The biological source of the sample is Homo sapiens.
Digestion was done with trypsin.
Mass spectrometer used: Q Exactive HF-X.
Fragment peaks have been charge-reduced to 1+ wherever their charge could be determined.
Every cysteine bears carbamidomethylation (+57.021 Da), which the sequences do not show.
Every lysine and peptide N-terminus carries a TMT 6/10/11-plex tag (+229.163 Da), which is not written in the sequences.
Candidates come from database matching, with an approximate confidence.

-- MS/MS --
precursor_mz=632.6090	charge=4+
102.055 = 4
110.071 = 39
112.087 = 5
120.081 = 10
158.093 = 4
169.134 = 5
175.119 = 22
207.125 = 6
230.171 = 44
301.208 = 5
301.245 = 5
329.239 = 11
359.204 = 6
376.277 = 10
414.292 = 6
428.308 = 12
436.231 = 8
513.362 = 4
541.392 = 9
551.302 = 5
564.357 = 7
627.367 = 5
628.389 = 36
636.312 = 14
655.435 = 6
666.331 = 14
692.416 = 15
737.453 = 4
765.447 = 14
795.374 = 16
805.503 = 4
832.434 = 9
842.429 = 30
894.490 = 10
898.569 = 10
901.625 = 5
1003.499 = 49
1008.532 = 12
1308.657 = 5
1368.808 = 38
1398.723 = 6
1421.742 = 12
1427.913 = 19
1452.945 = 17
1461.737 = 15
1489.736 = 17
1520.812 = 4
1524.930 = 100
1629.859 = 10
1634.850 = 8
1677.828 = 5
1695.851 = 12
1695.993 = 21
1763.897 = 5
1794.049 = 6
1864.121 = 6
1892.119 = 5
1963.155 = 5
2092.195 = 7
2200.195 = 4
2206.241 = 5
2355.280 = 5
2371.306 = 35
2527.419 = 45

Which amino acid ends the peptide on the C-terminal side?
Residue: arginine (R).

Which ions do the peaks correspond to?
* 175.119 = y1
* 436.231 = y3
* 636.312 = y5
* 832.434 = y7
* 1003.499 = y9
* 1629.859 = y13
* 329.239 = b1
* 428.308 = b2
* 541.392 = b3
* 655.435 = b4
* 898.569 = b6
* 1524.930 = b10
* 1695.993 = b12
* 1892.119 = b14
* 1963.155 = b15
* 2092.195 = b16
* 2206.241 = b17
* 158.093 = y1-NH3
* 301.245 = a1
* 1864.121 = a14
* 2527.419 = parent
* 627.367 = internal-PGKN[Deamidated]
* 102.055 = imm E
* 112.087 = imm R-NH3
* 120.081 = imm F
* 230.171 = whole tag

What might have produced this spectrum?
VVLNSRPGKN[Deamidated]GNPVAENFR
How sure: secure